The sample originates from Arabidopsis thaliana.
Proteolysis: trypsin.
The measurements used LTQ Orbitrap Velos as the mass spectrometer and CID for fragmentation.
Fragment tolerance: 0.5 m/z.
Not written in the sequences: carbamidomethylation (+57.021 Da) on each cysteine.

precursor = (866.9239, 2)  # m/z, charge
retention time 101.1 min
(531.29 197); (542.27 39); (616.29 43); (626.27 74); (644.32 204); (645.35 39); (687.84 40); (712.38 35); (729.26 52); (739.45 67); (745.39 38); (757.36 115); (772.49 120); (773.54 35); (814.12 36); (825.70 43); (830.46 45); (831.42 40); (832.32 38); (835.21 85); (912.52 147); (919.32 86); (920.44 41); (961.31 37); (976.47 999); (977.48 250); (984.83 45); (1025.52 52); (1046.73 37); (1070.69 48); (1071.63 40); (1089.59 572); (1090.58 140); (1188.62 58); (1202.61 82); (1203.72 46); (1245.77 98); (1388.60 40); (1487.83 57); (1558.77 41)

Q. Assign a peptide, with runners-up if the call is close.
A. GWDEGVIGM(ox)QIGEVAR - 0.99

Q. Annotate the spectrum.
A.
  531.29 y5
  616.29 a6
  626.27 b6-H2O
  644.32 b6 or y6
  687.84 y13^2+
  739.45 b7-H2O
  745.39 y14^2+
  757.36 b7
  772.49 y7
  773.54 y7 isotope
  919.32 y8
  920.44 y8 isotope
  961.31 b9
  976.47 y9
  977.48 y9 isotope
  1089.59 y10
  1090.58 y10 isotope
  1188.62 y11
  1202.61 b11
  1203.72 b11 isotope
  1245.77 y12
  1388.60 b13
  1487.83 b14
  1558.77 b15